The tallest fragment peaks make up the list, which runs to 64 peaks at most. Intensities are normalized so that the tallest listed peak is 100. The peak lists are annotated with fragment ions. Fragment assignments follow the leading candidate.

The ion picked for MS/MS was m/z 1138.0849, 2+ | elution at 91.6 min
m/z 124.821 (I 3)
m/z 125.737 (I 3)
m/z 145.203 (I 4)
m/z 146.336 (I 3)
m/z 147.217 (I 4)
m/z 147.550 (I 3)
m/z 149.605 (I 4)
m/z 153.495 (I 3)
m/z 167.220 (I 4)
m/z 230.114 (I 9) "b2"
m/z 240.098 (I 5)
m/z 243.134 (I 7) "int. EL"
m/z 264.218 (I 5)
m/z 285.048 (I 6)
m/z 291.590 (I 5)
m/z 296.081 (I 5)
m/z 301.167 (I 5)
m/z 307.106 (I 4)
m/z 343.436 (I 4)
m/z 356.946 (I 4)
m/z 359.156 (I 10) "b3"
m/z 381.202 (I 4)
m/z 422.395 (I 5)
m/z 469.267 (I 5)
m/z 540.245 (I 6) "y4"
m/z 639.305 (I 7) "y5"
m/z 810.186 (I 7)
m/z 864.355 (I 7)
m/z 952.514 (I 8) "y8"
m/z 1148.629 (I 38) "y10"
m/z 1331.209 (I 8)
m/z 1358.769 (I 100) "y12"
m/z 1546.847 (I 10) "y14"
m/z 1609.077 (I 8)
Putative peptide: TQELEQGMPIPVVITVYSDR
How sure: 90%
Also possible: n/a
Calculated monoisotopic mass: 2274.1566 Da
Mass error: -0.6 ppm
Explained intensity: 63%
Bond coverage: 8 of 19
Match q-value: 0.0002

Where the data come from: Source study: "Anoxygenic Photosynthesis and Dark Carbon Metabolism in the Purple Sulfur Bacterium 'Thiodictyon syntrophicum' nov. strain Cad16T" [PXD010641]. Sample source (organism): Candidatus Thiodictyon syntrophicum str. Cad16. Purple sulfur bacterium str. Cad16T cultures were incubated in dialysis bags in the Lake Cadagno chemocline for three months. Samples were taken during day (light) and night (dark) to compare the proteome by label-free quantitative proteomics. Enzyme used for proteolysis: trypsin. MS instrument: Q Exactive | fragmentation: HCD.